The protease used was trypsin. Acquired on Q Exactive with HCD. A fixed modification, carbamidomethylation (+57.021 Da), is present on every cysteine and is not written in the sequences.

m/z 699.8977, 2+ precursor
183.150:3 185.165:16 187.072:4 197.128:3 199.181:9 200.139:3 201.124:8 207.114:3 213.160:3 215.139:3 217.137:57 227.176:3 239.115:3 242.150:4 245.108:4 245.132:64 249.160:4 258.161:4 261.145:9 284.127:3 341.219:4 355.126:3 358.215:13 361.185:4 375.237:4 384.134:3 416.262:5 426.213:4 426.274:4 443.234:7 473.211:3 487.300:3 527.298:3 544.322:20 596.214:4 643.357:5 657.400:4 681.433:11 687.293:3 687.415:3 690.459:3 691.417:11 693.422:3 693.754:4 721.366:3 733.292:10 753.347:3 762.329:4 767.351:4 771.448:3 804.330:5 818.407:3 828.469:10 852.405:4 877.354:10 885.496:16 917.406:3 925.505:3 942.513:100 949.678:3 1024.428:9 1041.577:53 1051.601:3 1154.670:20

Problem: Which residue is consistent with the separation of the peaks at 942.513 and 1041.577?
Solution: The residue matching the gap of 99.064 is valine (V), residue mass 99.068.

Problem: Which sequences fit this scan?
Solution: IMLVGGGNIGAGLAR
Conf.: 99%
Runners-up: nothing close

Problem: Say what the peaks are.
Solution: 185.165 -> LV-CO internal | 213.160 -> LV internal | 217.137 -> a2 | 242.150 -> IGA internal | 245.132 -> b2 | 358.215 -> b3 | 416.262 -> y4 | 487.300 -> y5 | 527.298 -> y6-NH3 | 544.322 -> y6 | 643.357 -> y14++ | 657.400 -> y7 | 771.448 -> y8 | 828.469 -> y9 | 885.496 -> y10 | 942.513 -> y11 | 1041.577 -> y12 | 1154.670 -> y13